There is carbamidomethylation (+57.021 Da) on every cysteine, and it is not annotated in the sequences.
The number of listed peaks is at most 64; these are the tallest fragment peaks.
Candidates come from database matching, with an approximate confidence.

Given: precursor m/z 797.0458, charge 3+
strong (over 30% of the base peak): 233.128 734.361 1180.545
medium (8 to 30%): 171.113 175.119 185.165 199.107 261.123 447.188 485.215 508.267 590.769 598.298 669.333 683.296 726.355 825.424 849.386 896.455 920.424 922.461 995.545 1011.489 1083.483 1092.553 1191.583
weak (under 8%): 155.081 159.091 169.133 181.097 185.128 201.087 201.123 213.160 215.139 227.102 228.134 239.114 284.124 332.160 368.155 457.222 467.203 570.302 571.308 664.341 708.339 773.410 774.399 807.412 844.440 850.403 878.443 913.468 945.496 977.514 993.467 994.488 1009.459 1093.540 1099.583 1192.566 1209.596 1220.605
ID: EAFHLAGVADPTPYADPEFWR
Estimated confidence: 99%
Elemental formula: C112H153N27O32
Explained intensity: 76%
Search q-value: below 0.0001
Protein: 7-cyano-7-deazaguanine synthase (queC, Q5LM13)
Protein positions: 204-224
Measured neutral mass: 2388.116 Da
Residues the ladder does not order: E1-A2, F3-H4, P11-T12, P17-E18, F19-W20
What each peak is:
175.119 → y1
508.267 → y3
734.361 → y5
849.386 → y6
920.424 → y7
1083.483 → y8
1180.545 → y9
590.769 → y9²⁺
201.087 → b2
485.215 → b4
598.298 → b5
669.333 → b6
726.355 → b7
825.424 → b8
896.455 → b9
1011.489 → b10
1209.596 → b12
467.203 → b4-H2O
708.339 → b7-H2O
807.412 → b8-H2O
878.443 → b9-H2O
993.467 → b10-H2O
1191.583 → b12-H2O
457.222 → a4
570.302 → a5
171.113 → internal-VA
181.097 → internal-PT-H2O
185.128 → internal-LA
199.107 → internal-PT
227.102 → internal-PE
228.134 → internal-AGV
233.128 → internal-PY-CO
261.123 → internal-PY
284.124 → internal-ADP
332.160 → internal-PYA
447.188 → internal-PYAD
159.091 → imm(W)

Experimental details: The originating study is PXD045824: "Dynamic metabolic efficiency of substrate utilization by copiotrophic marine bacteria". The study covers Alteromonas macleodii and Ruegeria pomeroyi DSS-3. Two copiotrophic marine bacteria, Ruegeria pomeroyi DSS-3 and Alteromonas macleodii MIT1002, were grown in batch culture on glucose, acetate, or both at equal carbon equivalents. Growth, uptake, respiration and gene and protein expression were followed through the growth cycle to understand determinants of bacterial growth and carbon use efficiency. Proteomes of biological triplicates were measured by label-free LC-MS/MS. The sample: strain: DSS-3; material: cells; medium: acetate. Proteolysis was carried out with trypsin. The data come from Orbitrap Fusion.